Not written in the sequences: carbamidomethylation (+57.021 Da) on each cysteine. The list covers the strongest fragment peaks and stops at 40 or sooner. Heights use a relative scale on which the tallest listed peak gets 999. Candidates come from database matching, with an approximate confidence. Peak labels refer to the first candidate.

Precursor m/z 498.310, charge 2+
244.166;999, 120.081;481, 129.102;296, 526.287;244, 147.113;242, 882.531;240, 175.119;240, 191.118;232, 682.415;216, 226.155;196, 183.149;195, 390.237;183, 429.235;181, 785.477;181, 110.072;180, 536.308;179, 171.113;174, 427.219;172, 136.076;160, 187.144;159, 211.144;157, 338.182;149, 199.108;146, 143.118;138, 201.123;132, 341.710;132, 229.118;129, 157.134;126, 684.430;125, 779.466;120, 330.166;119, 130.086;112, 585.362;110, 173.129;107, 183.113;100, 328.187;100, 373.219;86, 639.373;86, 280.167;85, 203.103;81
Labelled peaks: 129.102 [y1-H2O]; 130.086 [y1-NH3]; 147.113 [y1]; 183.149 [a2]; 211.144 [b2]; 226.155 [y2-H2O]; 244.166 [y2]; 328.187 [int VEV]; 330.166 [int TVE]; 427.219 [int PTVE]; 429.235 [int TVEV]; 526.287 [int PTVEV]; 585.362 [y5]; 639.373 [b6]; 684.430 [y6]; 785.477 [y7]; 882.531 [y8]
Rank 1: LPTVEVIPK
Certainty: 99%
Other candidates: none
Share of listed intensity explained: 50% | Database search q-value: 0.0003 | Neutral mass: 994.605 Da

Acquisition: The study covers Spodoptera frugiperda and Trichoplusia ni. Proteolysis: trypsin. Where isotope peaks gave a fragment's charge, it was converted to its singly charged m/z.